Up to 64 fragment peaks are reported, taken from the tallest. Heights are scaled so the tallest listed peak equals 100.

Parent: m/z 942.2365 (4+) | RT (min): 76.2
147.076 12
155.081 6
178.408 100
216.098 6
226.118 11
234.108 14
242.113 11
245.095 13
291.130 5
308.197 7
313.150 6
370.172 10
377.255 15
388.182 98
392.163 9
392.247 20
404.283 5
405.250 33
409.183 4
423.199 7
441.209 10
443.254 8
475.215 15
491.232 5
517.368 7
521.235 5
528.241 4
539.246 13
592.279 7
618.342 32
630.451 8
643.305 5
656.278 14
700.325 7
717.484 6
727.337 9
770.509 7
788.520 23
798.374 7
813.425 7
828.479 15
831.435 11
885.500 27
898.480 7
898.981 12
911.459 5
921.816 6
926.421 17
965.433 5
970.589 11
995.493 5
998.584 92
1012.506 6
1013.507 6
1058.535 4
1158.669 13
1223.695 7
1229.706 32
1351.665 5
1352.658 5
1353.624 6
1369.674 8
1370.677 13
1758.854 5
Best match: (tmtpro)-SPEPLGLPQSQSAQALTPPPIPNGSAPEGPASPGSQ, probability 0.90
Modified residues: a TMTpro tag on the N-terminus | Formula: C158[13C]7H262N42[15N]2O56 | Monoisotopic mass: 3764.9182 Da | Error: -0.3 ppm | Share of listed intensity explained: 54% | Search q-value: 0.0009 | Source protein: Serine/threonine-protein phosphatase 6 regulatory subunit 1 (PPP6R1, Q9UPN7) | Location: 846-881
Interpreted peaks: y1 147.08; GP internal 155.08; y2-H2O 216.10; PQ internal 226.12; y2 234.11; SPG internal 242.11; y3 291.13; PPI internal 308.20; PQS internal 313.15; y4-H2O 370.17; y4 388.18; b1 392.25; PPPI internal 405.25; PQSQ internal 441.21; y5 475.22; y6-H2O 528.24; PEGPAS internal 539.25; b3 618.34; y7 643.31; y8 700.33; b5 828.48; b6 885.50; y10 926.42; a7 970.59; b7 998.58; b9 1223.70

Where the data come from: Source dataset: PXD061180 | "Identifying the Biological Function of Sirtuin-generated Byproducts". The analysed material came from Homo sapiens. Recorded for this sample: strain: HCT116; material: cell lysate; extract: soluble fraction after 48-58 °C heat gradient; multiplexed treatments: water control, O-acetyl-ADP-ribose, ADP-ribose, nicotinamide, NAD, AMP (1 mM each). Protease for the digest: trypsin. Acquisition details: instrument Orbitrap Fusion Lumos, fragmentation HCD.